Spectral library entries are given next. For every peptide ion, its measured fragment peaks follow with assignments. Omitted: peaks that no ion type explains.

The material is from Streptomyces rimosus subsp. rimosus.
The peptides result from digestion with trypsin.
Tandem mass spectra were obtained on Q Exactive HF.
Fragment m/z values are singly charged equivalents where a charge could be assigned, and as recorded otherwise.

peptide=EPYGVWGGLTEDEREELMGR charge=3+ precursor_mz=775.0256
318.147	14	internal PYG
372.156	77	b3-H2O
401.182	17	internal DER
429.178	146	b4-H2O
476.271	25	y4
528.249	36	b5-H2O
605.313	17	y5
714.326	31	b6-H2O
734.354	20	y6
890.453	17	y7
1019.497	152	y8
1134.527	22	y9
1364.613	34	y11
1534.720	102	y13
1574.728	19	y14-NH3
1591.741	556	y14
1759.802	52	y15-H2O
1777.821	999	y15
1876.892	100	y16
1933.910	216	y17
2096.976	162	y18
Match probability: 0.99

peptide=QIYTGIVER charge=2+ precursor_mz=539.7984
84.045	54	immonium E-H2O
86.097	273	immonium L/I
101.072	61	a1
136.076	999	immonium Y
175.120	194	y1
214.156	339	a2
224.140	140	b2-H2O
225.125	24	b2-NH3
237.124	50	internal YT-CO
242.151	74	b2
249.161	322	internal IY-CO
265.119	38	internal YT
277.156	80	internal IY
287.136	24	y2-NH3
304.164	37	y2
386.205	28	y3-NH3
387.204	31	b3-H2O
403.232	119	y3
516.319	42	y4
573.338	338	y5
674.386	359	y6
819.439	24	y7-H2O
837.449	623	y7
950.531	23	y8
Match probability: 0.99